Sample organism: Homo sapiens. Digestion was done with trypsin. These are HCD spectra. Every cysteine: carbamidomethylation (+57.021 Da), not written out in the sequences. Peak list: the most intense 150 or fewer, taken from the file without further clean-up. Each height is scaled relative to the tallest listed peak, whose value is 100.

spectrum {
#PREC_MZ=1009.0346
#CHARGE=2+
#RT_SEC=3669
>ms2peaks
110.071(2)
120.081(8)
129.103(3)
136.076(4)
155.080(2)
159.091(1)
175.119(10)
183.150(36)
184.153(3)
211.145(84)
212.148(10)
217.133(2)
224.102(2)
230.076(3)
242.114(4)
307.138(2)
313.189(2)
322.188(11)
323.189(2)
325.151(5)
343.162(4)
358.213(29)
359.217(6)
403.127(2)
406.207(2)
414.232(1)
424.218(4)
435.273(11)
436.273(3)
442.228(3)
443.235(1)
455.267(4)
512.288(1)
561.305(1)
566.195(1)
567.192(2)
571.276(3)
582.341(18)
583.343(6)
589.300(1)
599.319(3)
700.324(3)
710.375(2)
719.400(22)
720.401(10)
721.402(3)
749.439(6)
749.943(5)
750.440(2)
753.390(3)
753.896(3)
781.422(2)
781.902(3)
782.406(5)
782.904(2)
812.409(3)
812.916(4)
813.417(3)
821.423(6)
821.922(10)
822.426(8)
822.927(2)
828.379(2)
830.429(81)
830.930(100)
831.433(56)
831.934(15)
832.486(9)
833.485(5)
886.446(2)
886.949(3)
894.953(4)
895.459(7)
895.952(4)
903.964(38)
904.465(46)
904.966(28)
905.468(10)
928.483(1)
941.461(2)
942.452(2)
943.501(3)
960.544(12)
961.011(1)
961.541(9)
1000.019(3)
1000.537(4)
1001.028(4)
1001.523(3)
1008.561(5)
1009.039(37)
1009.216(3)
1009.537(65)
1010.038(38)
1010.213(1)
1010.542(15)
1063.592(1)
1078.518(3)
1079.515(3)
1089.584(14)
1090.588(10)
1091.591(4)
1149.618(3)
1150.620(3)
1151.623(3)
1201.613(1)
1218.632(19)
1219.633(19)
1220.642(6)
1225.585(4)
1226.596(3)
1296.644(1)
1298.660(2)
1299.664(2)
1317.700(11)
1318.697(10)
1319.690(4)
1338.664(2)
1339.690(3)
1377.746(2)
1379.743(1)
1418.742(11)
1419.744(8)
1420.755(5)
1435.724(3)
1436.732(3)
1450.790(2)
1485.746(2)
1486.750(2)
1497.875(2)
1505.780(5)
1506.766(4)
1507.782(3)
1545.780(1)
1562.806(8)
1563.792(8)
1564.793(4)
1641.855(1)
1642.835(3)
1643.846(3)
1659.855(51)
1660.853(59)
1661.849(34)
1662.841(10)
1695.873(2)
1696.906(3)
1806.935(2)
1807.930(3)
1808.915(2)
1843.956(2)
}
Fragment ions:
830.930	y14++ 13C
211.145	b2
830.429	y14++
1009.537	prec++ 13C
1660.853	y14 13C
831.433	y14++ 13C2
1659.855	y14
904.465	y15++ 13C
1010.038	prec++ 13C2
903.964	y15++
1009.039	prec++
183.150	a2
1661.849	y14 13C2
358.213	b3
904.966	y15++ 13C2
719.400	y5
1218.632	y9
1219.633	y9 13C
582.341	y4
1010.542	prec++ 13C3
831.934	y14++ 13C3
1089.584	y8
960.544	y7
322.188	y2
435.273	y3
1317.700	y10
1418.742	y11
720.401	y5 13C
905.468	y15++ 13C3
1090.588	y8 13C
1318.697	y10 13C
175.119	y1
821.922	y14-NH3++
1662.841	y14 13C3
212.148	b2 13C
832.486	y6
961.541	y7 13C
120.081	imm(F)
1419.744	y11 13C
1562.806	y13
822.426	y14-NH3++ 13C
895.459	y15-NH3++
1220.642	y9 13C2
821.423	y14-H2O++
359.217	b3 13C
583.343	y4 13C
1505.780	y12
833.485	y6 13C
782.406	y13++ 13C
1420.755	y11 13C2
242.114	int(PGS)
455.267	b4
894.953	y15-H2O++
343.162	int(PGST)
1091.591	y8 13C2
1319.690	y10 13C2
599.319	b6
184.153	a2 13C
571.276	int(PGSTVE)
1642.835	y14-NH3
753.390	y12++
1435.724	b13
781.902	y13++
753.896	y12++ 13C
442.228	int(PGSTV)
1807.930	y15 13C
721.402	y5 13C2
1436.732	b13 13C
1643.846	y14-NH3 13C
436.273	y3 13C
1000.019	prec-H2O++
155.080	int(PG)
323.189	y2 13C
1806.935	y15
822.927	y14-NH3++ 13C2
782.904	y13++ 13C2
224.102	int(PGS-H2O)
1299.664	b12 13C
1298.660	b12
781.422	b8-H2O
1695.873	b15
110.071	imm(H)
1201.613	y9-NH3
1641.855	y14-H2O
512.288	b5
1545.780	y13-NH3
928.483	b9
443.235	int(PGSTV) 13C
Ranking:
- PLFPGSTVEEQLHFIFR, probability 0.99
PTMs: none | Elemental formula: C96H141N23O25 | Monoisotopic mass: 2016.0469 Da | Precursor error: +3.8 ppm | Protein match: Cyclin-dependent kinase 16 (CDK16, Q00536) | Residues: 360-376 | Species: Homo sapiens | Precursor neutral mass: 2016.055 Da | Residues whose order the peaks leave open: P1-L2